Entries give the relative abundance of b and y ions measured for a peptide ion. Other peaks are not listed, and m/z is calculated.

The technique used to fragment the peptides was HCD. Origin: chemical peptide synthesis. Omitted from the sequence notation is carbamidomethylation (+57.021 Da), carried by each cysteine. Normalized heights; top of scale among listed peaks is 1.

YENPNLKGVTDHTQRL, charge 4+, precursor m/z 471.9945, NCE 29
132.102 (rel. 0.076) <y1>
293.113 (rel. 0.228) <b2>
327.688 (rel. 0.127) <y5++>
385.201 (rel. 0.025) <y6++>
407.156 (rel. 0.038) <b3>
416.262 (rel. 0.089) <y3>
435.725 (rel. 0.076) <y7++>
458.730 (rel. 0.013) <b8++>
461.256 (rel. 0.076) <y12+++>
485.259 (rel. 0.025) <y8++>
493.607 (rel. 1.000) <y13+++>
513.770 (rel. 0.304) <y9++>
517.309 (rel. 0.329) <y4>
531.622 (rel. 0.570) <y14+++>
574.636 (rel. 0.177) <y15+++>
577.817 (rel. 0.203) <y10++>
634.359 (rel. 0.127) <y11++>
654.368 (rel. 0.101) <y5>
691.381 (rel. 0.089) <y12++>
739.907 (rel. 0.228) <y13++>
769.395 (rel. 0.025) <y6>
870.443 (rel. 0.038) <y7>
1026.533 (rel. 0.038) <y9>

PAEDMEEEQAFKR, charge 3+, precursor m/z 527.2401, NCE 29
169.097 (rel. 0.240) <b2>
175.119 (rel. 0.160) <y1>
261.163 (rel. 0.030) <y4++>
298.140 (rel. 0.120) <b3>
303.214 (rel. 0.100) <y2>
325.193 (rel. 0.050) <y5++>
389.714 (rel. 0.050) <y6++>
413.167 (rel. 0.180) <b4>
450.282 (rel. 0.230) <y3>
454.235 (rel. 0.040) <y7++>
518.757 (rel. 0.110) <y8++>
521.319 (rel. 0.370) <y4>
544.207 (rel. 0.140) <b5>
584.277 (rel. 0.250) <y9++>
641.790 (rel. 0.240) <y10++>
649.378 (rel. 0.250) <y5>
673.250 (rel. 0.190) <b6>
706.312 (rel. 0.650) <y11++>
741.830 (rel. 1.000) <y12++>
778.421 (rel. 0.200) <y6>
802.292 (rel. 0.170) <b7>
907.463 (rel. 0.190) <y7>
931.335 (rel. 0.080) <b8>
1036.506 (rel. 0.110) <y8>
1282.573 (rel. 0.040) <y10>

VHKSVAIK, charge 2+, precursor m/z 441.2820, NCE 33
147.113 (rel. 0.850) <y1>
237.135 (rel. 0.680) <b2>
260.197 (rel. 0.220) <y2>
331.234 (rel. 0.130) <y3>
365.230 (rel. 0.060) <b3>
368.229 (rel. 0.050) <b7++>
391.748 (rel. 1.000) <y7++>
430.302 (rel. 0.070) <y4>
452.262 (rel. 0.060) <b4>
517.334 (rel. 0.300) <y5>
551.330 (rel. 0.170) <b5>
622.367 (rel. 0.250) <b6>
645.429 (rel. 0.740) <y6>
735.451 (rel. 0.080) <b7>
782.488 (rel. 0.060) <y7>

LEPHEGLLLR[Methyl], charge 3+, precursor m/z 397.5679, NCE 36
189.135 (rel. 0.540) <y1>
243.134 (rel. 0.130) <b2>
302.219 (rel. 0.180) <y2>
415.303 (rel. 0.190) <y3>
426.259 (rel. 0.620) <y7++>
474.785 (rel. 0.050) <y8++>
528.387 (rel. 0.080) <y4>
585.408 (rel. 0.900) <y5>
714.451 (rel. 1.000) <y6>
851.510 (rel. 0.180) <y7>

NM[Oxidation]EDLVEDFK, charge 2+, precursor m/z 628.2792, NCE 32
147.113 (rel. 0.270) <y1>
262.086 (rel. 0.510) <b2>
294.181 (rel. 1.000) <y2>
391.128 (rel. 0.070) <b3>
409.208 (rel. 0.350) <y3>
506.155 (rel. 0.140) <b4>
538.251 (rel. 0.570) <y4>
571.258 (rel. 0.040) <y9++>
637.319 (rel. 0.500) <y5>
718.308 (rel. 0.020) <b6>
750.403 (rel. 0.330) <y6>
865.430 (rel. 0.670) <y7>
994.473 (rel. 0.540) <y8>
1141.508 (rel. 0.010) <y9>

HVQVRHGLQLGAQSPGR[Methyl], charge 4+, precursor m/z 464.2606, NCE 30
172.108 (rel. 0.220) <y3++>
189.135 (rel. 0.110) <y1>
215.624 (rel. 0.040) <y4++>
237.135 (rel. 0.210) <b2>
246.156 (rel. 0.090) <y2>
343.209 (rel. 0.720) <y3>
352.533 (rel. 0.280) <b9+++>
390.228 (rel. 0.050) <b10+++>
400.225 (rel. 0.030) <y8++>
407.725 (rel. 0.160) <b7++>
409.235 (rel. 0.140) <b11+++>
430.241 (rel. 0.580) <y4>
464.262 (rel. 0.550) <b4>
528.297 (rel. 1.000) <b9++>
558.299 (rel. 0.240) <y5>
584.839 (rel. 0.170) <b10++>
613.349 (rel. 0.690) <b11++>
620.363 (rel. 0.020) <b5>
629.337 (rel. 0.120) <y6>
648.868 (rel. 0.300) <b12++>
686.358 (rel. 0.170) <y7>
712.897 (rel. 0.080) <b13++>
757.422 (rel. 0.010) <b6>
799.442 (rel. 0.030) <y8>
927.527 (rel. 0.040) <b8>

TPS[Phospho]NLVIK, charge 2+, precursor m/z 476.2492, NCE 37
147.113 (rel. 1.000) <y1>
199.108 (rel. 0.180) <b2>
260.197 (rel. 0.650) <y2>
359.265 (rel. 0.210) <y3>
425.725 (rel. 0.410) <y7++>
472.349 (rel. 0.070) <y4>
480.149 (rel. 0.150) <b4>
586.392 (rel. 0.090) <y5>
593.233 (rel. 0.200) <b5>
692.302 (rel. 0.020) <b6>
753.391 (rel. 0.060) <y6>

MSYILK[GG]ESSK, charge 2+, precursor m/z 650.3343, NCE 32
147.113 (rel. 0.080) <y1>
219.080 (rel. 0.180) <b2>
234.145 (rel. 0.080) <y2>
321.177 (rel. 0.090) <y3>
382.143 (rel. 0.240) <b3>
403.224 (rel. 0.040) <y6++>
450.219 (rel. 0.190) <y4>
459.766 (rel. 0.040) <y7++>
495.227 (rel. 0.060) <b4>
541.298 (rel. 0.060) <y8++>
608.311 (rel. 0.020) <b5>
692.357 (rel. 0.560) <y5>
805.441 (rel. 1.000) <y6>
918.525 (rel. 0.550) <y7>
1081.589 (rel. 0.300) <y8>
1168.621 (rel. 0.300) <y9>

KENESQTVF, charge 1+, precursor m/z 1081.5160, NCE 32
372.188 (rel. 0.190) <b3>
501.230 (rel. 0.470) <b4>
588.262 (rel. 0.380) <b5>
716.321 (rel. 0.670) <b6>
817.369 (rel. 0.600) <b7>
916.437 (rel. 1.000) <b8>

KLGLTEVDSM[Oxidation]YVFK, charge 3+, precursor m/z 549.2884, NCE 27
147.113 (rel. 0.120) <y1>
242.186 (rel. 0.030) <b2>
294.181 (rel. 0.290) <y2>
299.208 (rel. 0.010) <b3>
321.695 (rel. 0.030) <b6++>
352.178 (rel. 0.020) <y5++>
371.229 (rel. 0.010) <b7++>
393.250 (rel. 0.080) <y3>
395.694 (rel. 0.100) <y6++>
412.292 (rel. 0.100) <b4>
453.207 (rel. 0.070) <y7++>
472.258 (rel. 0.010) <b9++>
502.742 (rel. 0.070) <y8++>
513.340 (rel. 0.130) <b5>
545.776 (rel. 0.020) <b10++>
556.313 (rel. 0.210) <y4>
627.308 (rel. 0.020) <b11++>
642.382 (rel. 1.000) <b6>
703.348 (rel. 0.130) <y5>
741.451 (rel. 0.130) <b7>
790.380 (rel. 0.350) <y6>
856.477 (rel. 0.100) <b8>
905.407 (rel. 0.680) <y7>
943.509 (rel. 0.020) <b9>
1004.476 (rel. 0.110) <y8>
1090.545 (rel. 0.040) <b10>
1253.608 (rel. 0.030) <b11>

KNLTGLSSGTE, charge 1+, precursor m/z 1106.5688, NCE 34
148.060 (rel. 0.050) <y1>
243.145 (rel. 0.280) <b2>
249.108 (rel. 0.090) <y2>
306.130 (rel. 0.060) <y3>
356.229 (rel. 0.380) <b3>
393.162 (rel. 0.140) <y4>
457.277 (rel. 0.440) <b4>
480.194 (rel. 0.250) <y5>
514.298 (rel. 0.420) <b5>
593.278 (rel. 0.060) <y6>
627.382 (rel. 1.000) <b6>
650.299 (rel. 0.110) <y7>
714.414 (rel. 0.410) <b7>
751.347 (rel. 0.180) <y8>
801.446 (rel. 0.260) <b8>
858.468 (rel. 0.150) <b9>
864.431 (rel. 0.080) <y9>
959.516 (rel. 0.250) <b10>
978.474 (rel. 0.050) <y10>

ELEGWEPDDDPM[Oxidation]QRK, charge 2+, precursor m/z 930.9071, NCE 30
243.134 (rel. 0.080) <b2>
303.214 (rel. 0.020) <y2>
372.177 (rel. 0.050) <b3>
429.198 (rel. 0.050) <b4>
559.251 (rel. 0.190) <y9++>
615.277 (rel. 0.200) <b5>
623.772 (rel. 0.050) <y10++>
675.361 (rel. 0.690) <y5>
716.812 (rel. 0.030) <y11++>
744.320 (rel. 0.300) <b6>
745.322 (rel. 0.280) <y12++>
790.388 (rel. 0.190) <y6>
809.844 (rel. 0.180) <y13++>
866.386 (rel. 0.020) <y14++>
905.415 (rel. 0.100) <y7>
1071.427 (rel. 0.020) <b9>
1117.494 (rel. 1.000) <y9>
1186.453 (rel. 0.070) <b10>
1246.537 (rel. 0.220) <y10>
1489.638 (rel. 0.060) <y12>